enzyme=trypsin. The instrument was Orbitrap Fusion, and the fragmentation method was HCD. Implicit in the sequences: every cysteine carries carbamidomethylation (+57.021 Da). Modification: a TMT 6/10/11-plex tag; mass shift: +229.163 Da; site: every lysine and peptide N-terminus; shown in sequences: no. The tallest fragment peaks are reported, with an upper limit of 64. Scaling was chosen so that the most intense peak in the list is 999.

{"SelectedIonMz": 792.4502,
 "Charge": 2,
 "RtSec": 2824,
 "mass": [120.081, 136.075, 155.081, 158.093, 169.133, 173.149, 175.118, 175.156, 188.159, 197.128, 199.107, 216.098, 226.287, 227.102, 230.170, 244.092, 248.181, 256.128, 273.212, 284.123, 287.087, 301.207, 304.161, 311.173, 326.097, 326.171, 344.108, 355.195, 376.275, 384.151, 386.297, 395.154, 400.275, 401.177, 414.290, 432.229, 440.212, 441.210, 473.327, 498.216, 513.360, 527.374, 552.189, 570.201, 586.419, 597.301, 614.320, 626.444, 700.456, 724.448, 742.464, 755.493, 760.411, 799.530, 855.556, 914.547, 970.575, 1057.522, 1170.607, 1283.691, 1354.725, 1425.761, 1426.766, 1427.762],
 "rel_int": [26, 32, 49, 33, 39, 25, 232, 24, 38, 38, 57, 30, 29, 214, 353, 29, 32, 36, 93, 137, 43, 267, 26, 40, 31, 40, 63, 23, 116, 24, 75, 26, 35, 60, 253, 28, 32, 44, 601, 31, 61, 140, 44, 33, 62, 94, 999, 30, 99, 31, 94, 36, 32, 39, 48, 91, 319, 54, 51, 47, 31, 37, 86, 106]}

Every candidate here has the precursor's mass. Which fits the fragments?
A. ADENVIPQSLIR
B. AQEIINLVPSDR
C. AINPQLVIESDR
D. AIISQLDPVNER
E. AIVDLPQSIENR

Answer: D, AIISQLDPVNER. Matching the b and y ions to the spectrum gives 3 for A, 3 for B, 5 for C, 12 for D and 6 for E.

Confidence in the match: firm, 99%
Peak labels: 175.118 = y1 | 304.161 = y2 | 614.320 = y5 | 1057.522 = y9 | 1170.607 = y10 | 1283.691 = y11 | 301.207 = b1 | 414.290 = b2 | 527.374 = b3 | 742.464 = b5 | 855.556 = b6 | 970.575 = b7 | 158.093 = y1-NH3 | 401.177 = y3-NH3 | 597.301 = y5-NH3 | 724.448 = b5-H2O | 273.212 = a1 | 386.297 = a2 | 169.133 = PV-CO internal | 197.128 = PV internal | 216.098 = SQ internal | 244.092 = NE internal | 311.173 = PVN internal | 326.171 = LDP internal | 440.212 = PVNE internal | 230.170 = cleaved tag